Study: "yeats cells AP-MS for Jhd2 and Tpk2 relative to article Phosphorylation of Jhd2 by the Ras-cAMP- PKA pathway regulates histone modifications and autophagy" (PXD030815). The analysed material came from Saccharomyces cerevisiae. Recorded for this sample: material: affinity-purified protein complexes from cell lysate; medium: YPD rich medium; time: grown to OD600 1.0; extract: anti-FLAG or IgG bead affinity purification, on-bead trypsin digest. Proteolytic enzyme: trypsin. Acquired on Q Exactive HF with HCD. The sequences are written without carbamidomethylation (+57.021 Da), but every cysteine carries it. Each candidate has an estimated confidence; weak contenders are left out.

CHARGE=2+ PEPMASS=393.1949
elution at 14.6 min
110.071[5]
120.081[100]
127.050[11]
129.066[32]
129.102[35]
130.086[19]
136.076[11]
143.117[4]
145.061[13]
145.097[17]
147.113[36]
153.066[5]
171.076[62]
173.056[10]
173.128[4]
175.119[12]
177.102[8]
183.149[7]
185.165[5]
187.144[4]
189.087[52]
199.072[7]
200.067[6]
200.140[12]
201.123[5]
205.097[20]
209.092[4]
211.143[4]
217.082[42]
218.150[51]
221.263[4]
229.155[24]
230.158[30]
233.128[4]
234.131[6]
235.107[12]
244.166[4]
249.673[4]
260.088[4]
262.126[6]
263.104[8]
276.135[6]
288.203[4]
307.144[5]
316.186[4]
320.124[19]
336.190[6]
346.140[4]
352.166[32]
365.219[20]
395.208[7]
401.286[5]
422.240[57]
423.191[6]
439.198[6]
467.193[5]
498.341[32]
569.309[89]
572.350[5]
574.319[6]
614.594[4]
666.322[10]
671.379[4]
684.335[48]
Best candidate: TDFGFAK
ID confidence: 0.99
PTMs: none | Formula: C37H52N8O11 | Theoretical neutral mass: 784.3756 Da | Error: -0.4 ppm | Bonds covered: 6 of 6 | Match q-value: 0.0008 | Neutral mass: 784.375 Da | Residues whose order the peaks leave open: none
Labelled peaks: [(120.081, "imm(F)"), (129.102, "y1-H2O"), (130.086, "y1-NH3"), (147.113, "y1"), (177.102, "FG-CO internal"), (189.087, "a2"), (199.072, "b2-H2O"), (200.140, "y2-H2O"), (201.123, "y2-NH3"), (205.097, "FG internal"), (217.082, "b2"), (218.150, "y2"), (235.107, "DF-CO internal"), (263.104, "DF internal"), (276.135, "GFA internal"), (320.124, "DFG internal"), (346.140, "b3-H2O"), (352.166, "FGF internal"), (365.219, "y3"), (422.240, "y4"), (467.193, "DFGF internal"), (569.309, "y5"), (666.322, "y6-H2O"), (684.335, "y6")]